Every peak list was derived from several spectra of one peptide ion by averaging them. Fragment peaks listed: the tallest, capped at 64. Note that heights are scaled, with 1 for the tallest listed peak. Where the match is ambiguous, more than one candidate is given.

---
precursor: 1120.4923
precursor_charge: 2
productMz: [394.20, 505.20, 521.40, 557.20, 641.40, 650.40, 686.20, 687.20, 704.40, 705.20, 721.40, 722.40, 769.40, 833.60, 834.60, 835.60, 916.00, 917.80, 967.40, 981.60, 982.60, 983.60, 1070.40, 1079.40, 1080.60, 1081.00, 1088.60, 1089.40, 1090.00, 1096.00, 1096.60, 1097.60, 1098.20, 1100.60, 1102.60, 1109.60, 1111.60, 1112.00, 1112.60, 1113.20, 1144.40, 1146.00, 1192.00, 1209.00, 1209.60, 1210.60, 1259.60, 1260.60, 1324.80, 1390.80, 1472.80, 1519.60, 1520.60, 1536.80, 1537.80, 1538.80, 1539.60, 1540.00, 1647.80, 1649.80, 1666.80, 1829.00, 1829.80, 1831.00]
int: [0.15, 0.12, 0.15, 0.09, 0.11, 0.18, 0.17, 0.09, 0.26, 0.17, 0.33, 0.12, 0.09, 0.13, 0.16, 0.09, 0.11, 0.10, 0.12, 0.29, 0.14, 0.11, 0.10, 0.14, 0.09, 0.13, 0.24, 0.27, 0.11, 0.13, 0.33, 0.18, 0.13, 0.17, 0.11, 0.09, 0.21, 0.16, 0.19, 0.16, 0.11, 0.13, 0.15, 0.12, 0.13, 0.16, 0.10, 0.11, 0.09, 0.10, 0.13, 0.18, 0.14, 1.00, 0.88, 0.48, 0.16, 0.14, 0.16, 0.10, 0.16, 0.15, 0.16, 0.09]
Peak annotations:
y4: 521.40
y5 +E: 650.40
y6 +A: 721.40
y7 +L: 834.60
y8 +F: 981.60
y9 +D: 1096.60
y10 +I: 1209.60
y11 +D: 1324.80
y13 +PD: 1536.80
y14^2 +E: 833.60
y15 +Y: 1829.00
b9: 1144.40
b10 +D: 1259.60
b12 +FL: 1519.60
y14-H2O: 1647.80
b3-H2O: 394.20
b4-H2O: 557.20
b5 or y6-NH3: 704.40
precursor-H2O^2: 1111.60
y6 M+1: 722.40
y7 M+1: 835.60
y8 M+1: 982.60
y9 M+1: 1097.60
b12 M+1: 1520.60
y13 M+1: 1537.80
y15 M+1: 1829.80
Possible peptides: {"M[Oxidation]YTYEPDDIDFLAENM[Oxidation]IK": "near certain"}
Mods: oxidation on M1 and oxidation on M16; Molecular formula: C99H146N20O35S2

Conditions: Sample: Danio rerio. MS2 fragmentation method: CID. MS2 resolution: low (0.5 m/z tolerance).